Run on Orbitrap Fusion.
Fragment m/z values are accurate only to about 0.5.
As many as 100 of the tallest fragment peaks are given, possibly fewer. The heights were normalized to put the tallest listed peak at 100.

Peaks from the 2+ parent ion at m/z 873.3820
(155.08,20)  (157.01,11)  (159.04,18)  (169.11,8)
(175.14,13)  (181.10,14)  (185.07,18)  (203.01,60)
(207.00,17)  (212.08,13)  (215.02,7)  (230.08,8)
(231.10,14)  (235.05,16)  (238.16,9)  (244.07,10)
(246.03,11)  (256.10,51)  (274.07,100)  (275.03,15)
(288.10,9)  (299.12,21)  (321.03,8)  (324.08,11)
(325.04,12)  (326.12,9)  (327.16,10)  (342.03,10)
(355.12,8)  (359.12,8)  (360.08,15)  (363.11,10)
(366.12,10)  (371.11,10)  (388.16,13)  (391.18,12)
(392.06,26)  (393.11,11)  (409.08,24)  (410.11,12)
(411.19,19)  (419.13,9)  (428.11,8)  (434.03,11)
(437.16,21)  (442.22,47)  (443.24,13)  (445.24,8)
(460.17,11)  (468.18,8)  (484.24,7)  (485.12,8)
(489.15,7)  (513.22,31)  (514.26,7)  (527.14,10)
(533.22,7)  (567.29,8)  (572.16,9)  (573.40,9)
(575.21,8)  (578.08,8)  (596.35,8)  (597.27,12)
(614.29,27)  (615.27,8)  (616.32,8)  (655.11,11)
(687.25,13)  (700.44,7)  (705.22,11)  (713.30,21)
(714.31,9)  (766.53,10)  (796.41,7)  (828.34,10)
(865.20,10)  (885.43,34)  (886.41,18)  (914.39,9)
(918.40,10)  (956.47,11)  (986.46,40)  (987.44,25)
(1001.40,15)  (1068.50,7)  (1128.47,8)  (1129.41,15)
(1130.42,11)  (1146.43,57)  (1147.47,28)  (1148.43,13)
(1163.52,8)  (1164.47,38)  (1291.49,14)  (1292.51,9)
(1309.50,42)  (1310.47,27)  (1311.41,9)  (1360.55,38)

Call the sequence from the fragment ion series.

From precursor m/z 873.3820 and charge 2+, the neutral mass comes to 1744.749 Da.

y ions read from the C-terminal end; the starting point is water plus a proton (19.018):
y(n) 155.08: +136.06 = a stretch that the mass alone does not identify
y(n) 256.10: +101.02 = T
y(n) 442.22: +186.12 = W
y(n) 513.22: +71.00 = A
y(n) 614.29: +101.07 = T
y(n) 713.30: +99.01 = V
y(n) 828.34: +115.04 = D
y(n) 885.43: +57.09 = G
y(n) 986.46: +101.03 = T
y(n) 1146.43: +159.97 = C(+57.02)
y(n) 1309.50: +163.07 = Y
From the last y ion to the intact peptide (MH+): 436.26 = a stretch that the mass alone does not identify

b ions read from the N-terminal end; the starting point is a proton (1.007):
b2 203.01: +202.00 = a mass that would fit A + M, or D + S, or T + T
b3 274.07: +71.06 = A
b4 437.16: +163.09 = Y
b(n) 918.40: +481.24 = a stretch that the mass alone does not identify

The steps fix [202.00 Da]AYYC[Carbamidomethyl]TGDVTAWT[136.06 Da], where a mass stands for residues that they leave open.

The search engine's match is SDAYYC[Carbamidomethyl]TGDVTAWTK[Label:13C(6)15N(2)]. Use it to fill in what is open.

202.00 = SD (calculated 202.059)
136.06 = K[Label:13C(6)15N(2)] (calculated 136.109)
Total: 1744.749 Da calculated, 1744.749 Da from the precursor.

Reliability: almost certain
Fragment annotation:
m/z 155.08: y1
m/z 159.04: immonium W
m/z 185.07: b2-H2O
m/z 203.01: b2
m/z 238.16: y2-H2O
m/z 246.03: a3
m/z 256.10: y2
m/z 274.07: b3
m/z 409.08: a4
m/z 419.13: b4-H2O
m/z 437.16: b4
m/z 442.22: y3
m/z 513.22: y4
m/z 514.26: y4 13C
m/z 572.16: a5
m/z 596.35: y5-H2O
m/z 597.27: y5-NH3
m/z 614.29: y5
m/z 615.27: y5 13C
m/z 713.30: y6
m/z 714.31: y6 13C
m/z 828.34: y7
m/z 885.43: y8
m/z 886.41: y8 13C
m/z 918.40: b8
m/z 986.46: y9
m/z 987.44: y9 13C
m/z 1128.47: y10-H2O
m/z 1146.43: y10
m/z 1147.47: y10 13C
m/z 1291.49: y11-H2O
m/z 1309.50: y11
m/z 1310.47: y11 13C